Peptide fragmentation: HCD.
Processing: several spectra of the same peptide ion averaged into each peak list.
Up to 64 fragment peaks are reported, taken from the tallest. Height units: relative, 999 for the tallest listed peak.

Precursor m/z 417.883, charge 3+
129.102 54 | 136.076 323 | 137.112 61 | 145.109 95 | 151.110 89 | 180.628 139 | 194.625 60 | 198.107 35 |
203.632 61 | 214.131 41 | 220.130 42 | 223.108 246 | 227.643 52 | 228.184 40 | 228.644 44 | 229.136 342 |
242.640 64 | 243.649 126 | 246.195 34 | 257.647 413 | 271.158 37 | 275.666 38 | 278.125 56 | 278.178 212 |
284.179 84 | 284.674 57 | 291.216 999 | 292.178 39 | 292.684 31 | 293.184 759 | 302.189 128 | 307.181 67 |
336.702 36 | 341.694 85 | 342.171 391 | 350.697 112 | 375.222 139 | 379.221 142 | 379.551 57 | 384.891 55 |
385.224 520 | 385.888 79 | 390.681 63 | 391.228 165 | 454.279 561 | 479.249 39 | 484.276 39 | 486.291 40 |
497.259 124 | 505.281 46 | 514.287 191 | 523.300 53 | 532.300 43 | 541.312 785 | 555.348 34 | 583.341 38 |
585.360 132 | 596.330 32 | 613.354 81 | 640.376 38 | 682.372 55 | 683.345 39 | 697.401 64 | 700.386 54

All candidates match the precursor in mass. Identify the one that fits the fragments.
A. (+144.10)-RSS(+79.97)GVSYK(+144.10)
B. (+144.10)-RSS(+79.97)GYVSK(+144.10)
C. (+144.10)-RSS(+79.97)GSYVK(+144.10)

A
Number of matched b and y ions: 10 for A, 6 for B and 6 for C.

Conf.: 85%
Runners-up: (+144.10)-RS(+79.97)SGVSYK(+144.10) - 15%
Fragment assignments under the best match: {"291.216": "y1", "454.279": "y2", "227.643": "y2²⁺", "541.312": "y3", "271.158": "y3²⁺", "640.376": "y4", "697.401": "y5", "151.110": "b1²⁺", "194.625": "b2²⁺", "278.125": "b3²⁺", "523.300": "y3-H2O", "229.136": "b3-H3PO4²⁺", "514.287": "b4-H3PO4", "257.647": "b4-H3PO4²⁺", "613.354": "b5-H3PO4", "307.181": "b5-H3PO4²⁺", "700.386": "b6-H3PO4", "350.697": "b6-H3PO4²⁺", "390.681": "b6-H2O²⁺", "385.224": "precursor-H3PO4³⁺", "136.076": "imm. Y", "145.109": "cleaved tag"}